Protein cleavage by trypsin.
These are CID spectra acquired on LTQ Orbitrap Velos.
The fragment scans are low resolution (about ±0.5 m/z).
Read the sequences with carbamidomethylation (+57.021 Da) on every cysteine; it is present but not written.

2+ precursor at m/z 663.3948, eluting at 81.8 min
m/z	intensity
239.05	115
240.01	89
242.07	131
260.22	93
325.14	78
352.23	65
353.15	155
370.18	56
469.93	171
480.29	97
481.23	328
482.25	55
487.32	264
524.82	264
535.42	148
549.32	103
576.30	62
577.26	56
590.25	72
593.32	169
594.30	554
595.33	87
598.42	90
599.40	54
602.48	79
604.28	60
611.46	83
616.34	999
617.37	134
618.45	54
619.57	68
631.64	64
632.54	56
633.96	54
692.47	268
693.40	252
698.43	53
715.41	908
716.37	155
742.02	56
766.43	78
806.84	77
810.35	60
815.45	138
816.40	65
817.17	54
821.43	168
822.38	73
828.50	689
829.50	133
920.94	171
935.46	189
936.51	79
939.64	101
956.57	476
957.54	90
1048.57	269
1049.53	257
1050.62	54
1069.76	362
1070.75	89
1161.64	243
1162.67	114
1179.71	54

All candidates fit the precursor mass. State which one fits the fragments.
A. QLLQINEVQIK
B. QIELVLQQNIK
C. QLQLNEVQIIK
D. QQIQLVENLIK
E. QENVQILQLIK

Choice D (QQIQLVENLIK).

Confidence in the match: 0.99
Annotation:
239.05	b2-H2O
260.22	y2
352.23	b3-H2O
353.15	b3-NH3
370.18	b3
469.93	y8-H2O^2
480.29	b4-H2O
481.23	b4-NH3
482.25	b4-NH3 iso1
487.32	y4
535.42	y9^2
593.32	b5-H2O
594.30	b5-NH3
595.33	b5-NH3 iso1
598.42	y5-H2O
611.46	b5
616.34	y5
617.37	y5 iso1
692.47	b6-H2O
698.43	y6-NH3
715.41	y6
716.37	y6 iso1
821.43	b7-H2O
828.50	y7
829.50	y7 iso1
935.46	b8-H2O
956.57	y8
957.54	y8 iso1
1048.57	b9-H2O
1069.76	y9
1070.75	y9 iso1
1161.64	b10-H2O